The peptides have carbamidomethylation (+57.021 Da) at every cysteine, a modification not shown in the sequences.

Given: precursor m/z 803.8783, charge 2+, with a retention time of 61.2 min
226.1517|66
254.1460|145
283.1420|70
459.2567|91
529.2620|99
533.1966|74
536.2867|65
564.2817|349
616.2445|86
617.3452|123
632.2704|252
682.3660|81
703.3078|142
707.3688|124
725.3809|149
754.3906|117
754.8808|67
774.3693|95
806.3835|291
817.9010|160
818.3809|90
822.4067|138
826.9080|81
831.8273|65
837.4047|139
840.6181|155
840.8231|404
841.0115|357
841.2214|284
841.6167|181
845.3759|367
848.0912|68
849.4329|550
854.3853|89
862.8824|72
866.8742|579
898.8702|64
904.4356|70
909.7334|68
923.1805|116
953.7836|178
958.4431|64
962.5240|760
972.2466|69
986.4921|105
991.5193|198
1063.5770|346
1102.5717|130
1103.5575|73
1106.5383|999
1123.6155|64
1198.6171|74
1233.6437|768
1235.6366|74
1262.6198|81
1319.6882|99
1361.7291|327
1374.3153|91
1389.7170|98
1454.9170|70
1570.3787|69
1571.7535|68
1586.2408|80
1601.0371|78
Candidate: EDEELPYDLENLK
Certainty: 60%
Alternatives: none close
Precursor neutral mass: 1605.742 Da
Peak assignments:
226.1517|66 "n/a"
254.1460|145 "n/a"
283.1420|70 "n/a"
459.2567|91 "n/a"
529.2620|99 "n/a"
533.1966|74 "n/a"
536.2867|65 "n/a"
564.2817|349 "n/a"
616.2445|86 "b5"
617.3452|123 "n/a"
632.2704|252 "n/a"
682.3660|81 "n/a"
703.3078|142 "n/a"
707.3688|124 "n/a"
725.3809|149 "n/a"
754.3906|117 "n/a"
754.8808|67 "n/a"
774.3693|95 "n/a"
806.3835|291 "n/a"
817.9010|160 "n/a"
818.3809|90 "n/a"
822.4067|138 "n/a"
826.9080|81 "n/a"
831.8273|65 "n/a"
837.4047|139 "n/a"
840.6181|155 "n/a"
840.8231|404 "n/a"
841.0115|357 "n/a"
841.2214|284 "n/a"
841.6167|181 "n/a"
845.3759|367 "n/a"
848.0912|68 "n/a"
849.4329|550 "n/a"
854.3853|89 "n/a"
862.8824|72 "n/a"
866.8742|579 "n/a"
898.8702|64 "n/a"
904.4356|70 "n/a"
909.7334|68 "n/a"
923.1805|116 "n/a"
953.7836|178 "n/a"
958.4431|64 "n/a"
962.5240|760 "n/a"
972.2466|69 "n/a"
986.4921|105 "n/a"
991.5193|198 "y8"
1063.5770|346 "n/a"
1102.5717|130 "n/a"
1103.5575|73 "n/a"
1106.5383|999 "n/a"
1123.6155|64 "n/a"
1198.6171|74 "n/a"
1233.6437|768 "y10"
1235.6366|74 "n/a"
1262.6198|81 "n/a"
1319.6882|99 "n/a"
1361.7291|327 "n/a"
1374.3153|91 "n/a"
1389.7170|98 "n/a"
1454.9170|70 "n/a"
1570.3787|69 "n/a"
1571.7535|68 "n/a"
1586.2408|80 "n/a"
1601.0371|78 "n/a"

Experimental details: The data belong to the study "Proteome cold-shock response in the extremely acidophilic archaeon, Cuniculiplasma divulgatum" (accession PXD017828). Source organism: Cuniculiplasma divulgatum. Sample conditions: strain: S5 (JCM 30642T); material: cells; medium: modified DSMZ medium 88. Digestion protease: trypsin.